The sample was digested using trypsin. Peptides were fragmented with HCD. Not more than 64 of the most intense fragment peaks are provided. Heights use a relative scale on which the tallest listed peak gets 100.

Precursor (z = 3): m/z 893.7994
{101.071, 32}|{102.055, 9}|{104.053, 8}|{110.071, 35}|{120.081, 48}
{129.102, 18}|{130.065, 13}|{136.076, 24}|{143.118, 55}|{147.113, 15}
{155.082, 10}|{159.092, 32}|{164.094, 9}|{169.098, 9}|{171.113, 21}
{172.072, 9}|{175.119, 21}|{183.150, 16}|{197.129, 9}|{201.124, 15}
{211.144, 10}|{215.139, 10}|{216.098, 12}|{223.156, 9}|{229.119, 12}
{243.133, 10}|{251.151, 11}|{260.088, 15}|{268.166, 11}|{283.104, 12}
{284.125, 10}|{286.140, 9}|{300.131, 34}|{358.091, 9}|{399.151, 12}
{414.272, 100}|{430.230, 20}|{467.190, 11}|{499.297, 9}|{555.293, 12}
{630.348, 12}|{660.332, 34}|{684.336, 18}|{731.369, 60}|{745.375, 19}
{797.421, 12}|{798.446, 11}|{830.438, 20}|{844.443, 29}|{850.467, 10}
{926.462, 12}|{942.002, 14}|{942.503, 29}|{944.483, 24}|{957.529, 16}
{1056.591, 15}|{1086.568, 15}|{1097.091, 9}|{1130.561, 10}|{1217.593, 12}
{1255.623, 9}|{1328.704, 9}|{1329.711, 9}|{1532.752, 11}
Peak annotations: 147.113 y1; 414.272 y4; 630.348 y6; 745.375 y7; 844.443 y8; 957.529 y9; 1086.568 y10; 1328.704 y12; 942.002 y17(2+); 172.072 b2; 300.131 b3; 797.421 b8; 129.102 y1-18; 283.104 b3-17; 268.166 PGL internal; 555.293 PPNFV internal; 684.336 PPNFVE internal; 101.071 Q immonium; 102.055 E immonium; 120.081 F immonium; 942.503 y17(2+) M+1; 1329.711 y12 M+1
First choice: NGQPISVTPPNFVELEIVDTDPGLK (0.90)
Calculated monoisotopic mass: 2678.3803 Da; Precursor mass error: -1.5 ppm; Intensity explained: 41%; Bond coverage: 11 of 24; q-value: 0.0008; Observed mass: 2678.376 Da; Cleavage: one end was not made by the enzyme